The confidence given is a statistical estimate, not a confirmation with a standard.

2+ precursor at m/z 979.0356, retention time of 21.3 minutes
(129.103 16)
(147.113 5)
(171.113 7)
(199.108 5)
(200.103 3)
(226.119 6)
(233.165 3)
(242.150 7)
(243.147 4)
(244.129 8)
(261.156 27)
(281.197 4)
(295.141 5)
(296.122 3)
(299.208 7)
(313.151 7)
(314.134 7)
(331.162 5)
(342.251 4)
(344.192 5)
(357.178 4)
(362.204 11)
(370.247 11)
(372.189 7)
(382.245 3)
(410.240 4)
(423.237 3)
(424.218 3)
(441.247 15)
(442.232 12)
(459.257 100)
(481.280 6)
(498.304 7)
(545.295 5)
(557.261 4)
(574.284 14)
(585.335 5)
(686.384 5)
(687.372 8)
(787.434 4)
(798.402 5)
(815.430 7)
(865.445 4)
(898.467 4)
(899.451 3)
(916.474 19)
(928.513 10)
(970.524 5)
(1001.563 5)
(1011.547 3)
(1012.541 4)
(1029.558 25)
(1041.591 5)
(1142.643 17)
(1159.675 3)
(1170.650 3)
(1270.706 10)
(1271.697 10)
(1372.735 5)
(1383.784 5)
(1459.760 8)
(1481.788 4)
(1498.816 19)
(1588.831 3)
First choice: KGLAQSTTEILQLDPTNK - 99%
Chemical formula: C84H145N23O30 | Calculated monoisotopic mass: 1956.0528 Da | Explained intensity: 91% | Protein match: Methyl-accepting chemotaxis protein (VC_2161, Q9KQ43) | Taxon: Vibrio cholerae
What each peak is: {"y4": 459.257, "y2": 261.156, "b10": 1029.558, "b14": 1498.816, "b9": 916.474, "b11": 1142.643, "y1-18": 129.103, "y4-18": 441.247, "y5": 574.284, "y4-17": 442.232, "b4": 370.247, "y3": 362.204, "y11": 1271.697, "y8": 928.513, "b12": 1270.706, "y6": 687.372, "y2-17": 244.129, "y13": 1459.760, "LQ internal": 242.150, "y7": 815.430, "PTN internal": 313.151, "b5": 498.304, "DPT internal": 314.134, "GL internal": 171.113, "b3": 299.208, "b5-17": 481.280, "PTN-18 internal": 295.141, "b7": 686.384, "y12": 1372.735, "a10": 1001.563, "b13": 1383.784, "PT internal": 199.108, "y7-17": 798.402, "prec-17^2+": 970.524, "b6": 585.335, "y9": 1041.591, "y3-18": 344.192, "y1": 147.113, "b8": 787.434, "b14-17": 1481.788, "b3-18": 281.197, "y2-18": 243.147, "b9-18": 898.467, "b10-17": 1012.541, "QLD internal": 357.178, "y5-17": 557.261, "a4": 342.251, "y10": 1170.650, "AQ internal": 200.103, "b9-17": 899.451, "b10-18": 1011.547, "DPT-18 internal": 296.122}

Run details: The sample was taken from Vibrio cholerae O1 biovar El Tor str. N16961. Sample conditions: strain: N16961; material: membrane fraction; fraction: gel band 10. Enzyme: trypsin. Source instrument: Orbitrap Fusion Lumos.